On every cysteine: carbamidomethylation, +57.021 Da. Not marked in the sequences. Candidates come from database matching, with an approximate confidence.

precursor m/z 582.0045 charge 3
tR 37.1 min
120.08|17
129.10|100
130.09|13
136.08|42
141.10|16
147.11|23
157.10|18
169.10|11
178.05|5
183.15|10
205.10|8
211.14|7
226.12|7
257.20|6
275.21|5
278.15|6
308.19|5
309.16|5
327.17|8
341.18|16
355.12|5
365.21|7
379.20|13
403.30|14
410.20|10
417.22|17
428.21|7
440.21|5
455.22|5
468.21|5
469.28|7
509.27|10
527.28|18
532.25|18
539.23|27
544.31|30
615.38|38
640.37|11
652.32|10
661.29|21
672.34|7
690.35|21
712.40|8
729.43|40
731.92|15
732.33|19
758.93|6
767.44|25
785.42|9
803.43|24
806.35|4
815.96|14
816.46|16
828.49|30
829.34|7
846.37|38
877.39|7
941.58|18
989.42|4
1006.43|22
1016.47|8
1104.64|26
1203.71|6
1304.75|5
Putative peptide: IPAGTTVYLVNPDKKK
Posterior probability: 0.99
Calculated mass: 1742.9931 Da
Mass error: -0.8 ppm
Matched intensity: 66%
Bonds covered: 13 of 15
Measured neutral mass: 1742.992 Da
Order taken from the database: G4-T5, P12-D13
Annotation:
129.10 → y1-H2O
136.08 → Y immonium
729.43 → y6
615.38 → y5
544.31 → y9-NH3²⁺
828.49 → y7
1104.64 → y9
767.44 → y14²⁺
803.43 → b8
147.11 → y1
941.58 → y8
527.28 → PAGTTV internal
141.10 → PA-CO internal
816.46 → y15²⁺ M+1
341.18 → PDK internal
731.92 → y13²⁺
815.96 → y15²⁺
403.30 → y3
130.09 → y1-NH3
169.10 → PA internal
640.37 → b7
183.15 → a2
785.42 → b8-H2O
327.17 → PAGT internal
712.40 → y6-NH3
469.28 → PDKK internal
226.12 → PAG internal
428.21 → PAGTT internal
365.21 → y6²⁺
211.14 → b2
257.20 → y2-H2O
1203.71 → y10
758.93 → y14-NH3²⁺
275.21 → y2
1304.75 → y11
308.19 → y5²⁺
455.22 → NPDK internal

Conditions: Conditions of this sample: organism: Glycine max; material: soybean protein isolate; extract: alkaline extraction, acid precipitation, soluble at pH 7.2, ultrafiltration 3 kDa. The proteins had been digested by trypsin. Instrument: Orbitrap Exploris 480; fragmentation: HCD.